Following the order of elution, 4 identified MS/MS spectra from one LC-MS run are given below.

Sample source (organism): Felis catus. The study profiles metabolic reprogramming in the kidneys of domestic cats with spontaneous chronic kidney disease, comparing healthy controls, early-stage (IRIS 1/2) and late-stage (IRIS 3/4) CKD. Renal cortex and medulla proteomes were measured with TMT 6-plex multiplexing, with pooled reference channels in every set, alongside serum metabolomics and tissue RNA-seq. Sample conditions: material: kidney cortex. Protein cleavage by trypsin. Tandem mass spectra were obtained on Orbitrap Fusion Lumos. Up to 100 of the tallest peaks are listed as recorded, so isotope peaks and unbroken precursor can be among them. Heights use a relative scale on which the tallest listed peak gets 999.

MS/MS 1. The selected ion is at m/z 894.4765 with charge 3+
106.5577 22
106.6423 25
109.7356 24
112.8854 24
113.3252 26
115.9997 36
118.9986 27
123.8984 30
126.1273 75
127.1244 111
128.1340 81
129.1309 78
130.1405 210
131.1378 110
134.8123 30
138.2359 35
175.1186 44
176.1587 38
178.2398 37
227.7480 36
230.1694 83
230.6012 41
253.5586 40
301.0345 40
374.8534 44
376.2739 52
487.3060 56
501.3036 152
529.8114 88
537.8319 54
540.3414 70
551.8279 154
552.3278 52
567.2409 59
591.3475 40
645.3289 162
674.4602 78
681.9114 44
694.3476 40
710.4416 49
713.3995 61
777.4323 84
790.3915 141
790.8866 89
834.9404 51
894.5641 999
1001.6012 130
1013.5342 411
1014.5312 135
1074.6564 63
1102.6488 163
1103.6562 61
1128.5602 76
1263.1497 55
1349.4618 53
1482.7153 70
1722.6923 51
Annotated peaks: 126.1273: reporter | 127.1244: reporter | 128.1340: reporter | 129.1309: reporter | 130.1405: reporter | 131.1378: reporter | 175.1186: y1 | 230.1694: cleaved tag | 501.3036: b5^2+ | 551.8279: b6^2+ | 552.3278: b6^2+ M+1 | 567.2409: internal PPEQN[+0.9840] | 591.3475: b7-18^2+ | 645.3289: y6 | 674.4602: b2 | 713.3995: b9^2+ | 777.4323: b10^2+ | 790.3915: y15^2+ | 790.8866: y15^2+ M+1 | 834.9404: b11^2+ | 1001.6012: b5 | 1013.5342: y10 | 1014.5312: y10 M+1 | 1074.6564: a6 | 1102.6488: b6 | 1103.6562: b6 M+1 | 1128.5602: y11 | 1482.7153: y14
Best hit: [+229.1629]-SK[+229.1629]PTETPPEQN[+0.9840]GPLTPQASSR
ID confidence: probable
Precursor mass error: +0.1 ppm
Intensity explained: 58%
Bonds covered: 9 of 20
Residues the ladder does not order: S1-K2, P3-E5, P8-E9, G12-T15, P16-S20

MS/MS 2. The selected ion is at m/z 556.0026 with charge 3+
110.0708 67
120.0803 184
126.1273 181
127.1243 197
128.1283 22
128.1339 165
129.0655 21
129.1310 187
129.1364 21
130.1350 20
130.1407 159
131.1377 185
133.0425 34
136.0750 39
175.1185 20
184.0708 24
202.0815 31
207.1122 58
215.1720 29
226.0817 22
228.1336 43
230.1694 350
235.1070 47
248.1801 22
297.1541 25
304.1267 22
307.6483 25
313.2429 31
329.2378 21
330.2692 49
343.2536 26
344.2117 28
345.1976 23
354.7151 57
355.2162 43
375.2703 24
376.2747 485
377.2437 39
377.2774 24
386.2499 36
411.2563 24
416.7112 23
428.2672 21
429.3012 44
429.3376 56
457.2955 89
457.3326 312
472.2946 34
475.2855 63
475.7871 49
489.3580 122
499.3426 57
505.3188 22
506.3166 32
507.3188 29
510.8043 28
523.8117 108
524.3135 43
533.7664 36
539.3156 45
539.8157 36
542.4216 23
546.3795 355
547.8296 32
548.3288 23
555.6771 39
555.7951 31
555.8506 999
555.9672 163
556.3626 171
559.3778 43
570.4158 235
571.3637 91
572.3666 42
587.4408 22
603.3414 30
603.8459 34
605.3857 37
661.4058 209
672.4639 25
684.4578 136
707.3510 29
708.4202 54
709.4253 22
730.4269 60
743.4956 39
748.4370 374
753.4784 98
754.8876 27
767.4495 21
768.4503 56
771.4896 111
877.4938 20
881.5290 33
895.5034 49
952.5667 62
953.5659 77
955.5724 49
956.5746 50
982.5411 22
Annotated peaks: 120.0803: Imm-F | 126.1273: reporter | 127.1243: reporter | 128.1283: reporter | 128.1339: reporter | 129.1310: reporter | 129.1364: reporter | 130.1350: reporter | 130.1407: reporter | 131.1377: reporter | 184.0708: internal NS-18 | 202.0815: internal NS | 207.1122: internal SF-28 | 228.1336: internal LN | 230.1694: cleaved tag | 235.1070: internal SF | 330.2692: a1 | 376.2747: y1 | 377.2437: b5-18^2+ | 377.2774: y1 M+1 | 386.2499: b5^2+ | 429.3376: a2 | 457.3326: b2 | 489.3580: y2 | 542.4216: a3 | 546.3795: y3 | 570.4158: b3 | 661.4058: y4 | 684.4578: b4 | 730.4269: y5-18 | 743.4956: a5 | 748.4370: y5 | 753.4784: b5-18 | 771.4896: b5 | 877.4938: y6-18 | 895.5034: y6 | 982.5411: y7
Best hit: K[+229.1629]VLNSFSDGLK[+229.1629]
ID confidence: secure
Precursor mass error: -0.4 ppm
Intensity explained: 57%
Bonds covered: 9 of 10
Residues the ladder does not order: K1-V2

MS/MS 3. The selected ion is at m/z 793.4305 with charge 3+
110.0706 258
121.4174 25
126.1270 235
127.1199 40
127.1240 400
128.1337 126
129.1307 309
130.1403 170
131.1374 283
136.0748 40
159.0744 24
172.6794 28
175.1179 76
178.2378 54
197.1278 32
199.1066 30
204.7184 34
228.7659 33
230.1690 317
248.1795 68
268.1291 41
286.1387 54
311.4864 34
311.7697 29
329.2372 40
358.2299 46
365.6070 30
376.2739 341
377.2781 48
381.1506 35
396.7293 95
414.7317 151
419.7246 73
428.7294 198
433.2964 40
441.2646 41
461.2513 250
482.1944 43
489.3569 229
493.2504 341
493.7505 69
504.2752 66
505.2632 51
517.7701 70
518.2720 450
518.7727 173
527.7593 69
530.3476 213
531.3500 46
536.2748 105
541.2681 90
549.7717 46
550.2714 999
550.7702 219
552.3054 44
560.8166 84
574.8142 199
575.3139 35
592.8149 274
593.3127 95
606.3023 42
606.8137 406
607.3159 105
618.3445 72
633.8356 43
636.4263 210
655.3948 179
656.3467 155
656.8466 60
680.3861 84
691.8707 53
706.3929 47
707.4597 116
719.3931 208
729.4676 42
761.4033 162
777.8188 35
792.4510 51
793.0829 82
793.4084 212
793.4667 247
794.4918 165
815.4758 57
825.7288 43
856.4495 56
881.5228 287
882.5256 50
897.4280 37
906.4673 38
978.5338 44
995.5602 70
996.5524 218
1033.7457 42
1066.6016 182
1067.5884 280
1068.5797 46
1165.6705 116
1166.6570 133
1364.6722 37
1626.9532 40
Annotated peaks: 110.0706: Imm-H | 126.1270: reporter | 127.1199: reporter | 127.1240: reporter | 128.1337: reporter | 129.1307: reporter | 130.1403: reporter | 131.1374: reporter | 159.0744: internal SA | 230.1690: cleaved tag | 286.1387: internal VAN[+0.9840] | 358.2299: b2 | 376.2739: y1 | 377.2781: y1 M+1 | 381.1506: internal HEN | 419.7246: b6-18^2+ | 428.7294: b6^2+ | 441.2646: y6^2+ | 482.1944: internal THEN | 489.3569: y2 | 493.2504: b7^2+ | 493.7505: b7^2+ M+1 | 505.2632: b3 | 541.2681: b8-18^2+ | 550.2714: b8^2+ | 550.7702: b8^2+ M+1 | 606.8137: b9^2+ | 607.3159: b9^2+ M+1 | 618.3445: b4 | 636.4263: y3 | 655.3948: b5-64 | 656.3467: b10^2+ | 656.8466: b10^2+ M+1 | 691.8707: b11^2+ | 707.4597: y4 | 719.3931: b5 | 792.4510: b6-64 | 856.4495: b6 | 881.5228: y6 | 882.5256: y6 M+1 | 978.5338: y7-18 | 996.5524: y7 | 1067.5884: y8 | 1166.6570: y9
Best hit: [+229.1629]-GAM[+15.9949]LTHENIVAN[+0.9840]SSAFLK[+229.1629]
ID confidence: secure
Precursor mass error: -0.9 ppm
Intensity explained: 61%
Bonds covered: 15 of 17
Residues the ladder does not order: G1-A2

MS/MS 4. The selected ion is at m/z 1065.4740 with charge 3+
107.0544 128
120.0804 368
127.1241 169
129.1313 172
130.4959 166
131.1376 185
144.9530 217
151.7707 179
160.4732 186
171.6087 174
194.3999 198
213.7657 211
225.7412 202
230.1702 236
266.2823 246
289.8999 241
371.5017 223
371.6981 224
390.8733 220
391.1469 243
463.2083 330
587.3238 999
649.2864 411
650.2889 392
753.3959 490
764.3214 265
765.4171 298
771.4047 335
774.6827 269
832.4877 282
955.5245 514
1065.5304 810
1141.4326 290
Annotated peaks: 120.0804: Imm-F | 127.1241: reporter | 129.1313: reporter | 131.1376: reporter | 230.1702: cleaved tag | 463.2083: y3 | 587.3238: b3 | 649.2864: y4 | 650.2889: y4 M+1 | 753.3959: b5-18 | 764.3214: y5 | 771.4047: b5 | 955.5245: b7 | 1141.4326: y8
Best hit: [+229.1629]-ELDPSIAVGFFC[+57.0215]QTEEDFDDWC[+57.0215]QR at M+1
ID confidence: probable
Intensity explained: 52%
Bonds covered: 7 of 23
Residues the ladder does not order: E1-D3, P4-S5, I6-A7, V8-E16, D17-D19, C22-R24